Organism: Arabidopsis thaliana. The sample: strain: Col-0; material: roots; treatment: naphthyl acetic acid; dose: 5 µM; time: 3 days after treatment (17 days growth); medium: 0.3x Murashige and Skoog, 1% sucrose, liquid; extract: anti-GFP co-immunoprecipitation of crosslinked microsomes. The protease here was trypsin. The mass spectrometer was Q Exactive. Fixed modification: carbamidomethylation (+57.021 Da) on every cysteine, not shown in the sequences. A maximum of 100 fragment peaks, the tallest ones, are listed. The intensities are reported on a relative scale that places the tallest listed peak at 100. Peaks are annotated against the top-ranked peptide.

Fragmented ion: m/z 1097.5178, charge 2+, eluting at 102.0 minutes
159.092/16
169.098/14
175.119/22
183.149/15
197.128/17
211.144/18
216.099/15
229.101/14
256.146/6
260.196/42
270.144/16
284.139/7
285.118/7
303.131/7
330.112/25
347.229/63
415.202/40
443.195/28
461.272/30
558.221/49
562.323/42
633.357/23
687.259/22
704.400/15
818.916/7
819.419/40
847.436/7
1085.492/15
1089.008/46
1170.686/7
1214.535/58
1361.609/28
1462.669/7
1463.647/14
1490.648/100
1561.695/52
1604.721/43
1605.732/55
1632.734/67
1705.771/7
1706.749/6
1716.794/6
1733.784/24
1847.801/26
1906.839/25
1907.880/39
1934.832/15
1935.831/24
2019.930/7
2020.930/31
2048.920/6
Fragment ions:
260.196	y2 +LK
347.229	y3 +S
461.272	y4 +N
562.323	y5 +T
633.357	y6 +A
704.400	y7 +A
818.916	y14++
330.112	b3 +[-17.0265]-QSM
443.195	b4 +L
558.221	b5 +D
687.259	b6 +E
1085.492	b9 +IER
1214.535	b10 +E
1361.609	b11 +F
1490.648	b12 +E
1561.695	b13 +A
1632.734	b14 +A
1733.784	b15 +T
1847.801	b16 +N
1934.832	b17 +S
415.202	a4
1604.721	a14
1705.771	a15
1906.839	a17
1089.008	precursor-NH3++
216.099	TN internal
285.118	TNS-H2O internal
303.131	TNS internal
1605.732	a14 isotope
1935.831	b17 isotope
ID: [-17.0265]-QSMLDEIEREFEAATNSLK
Confidence: 99%
Competing matches: -
PTMs: cyclisation to pyroglutamate on the N-terminus; Error: -2.2 ppm; Bond coverage: 13 of 18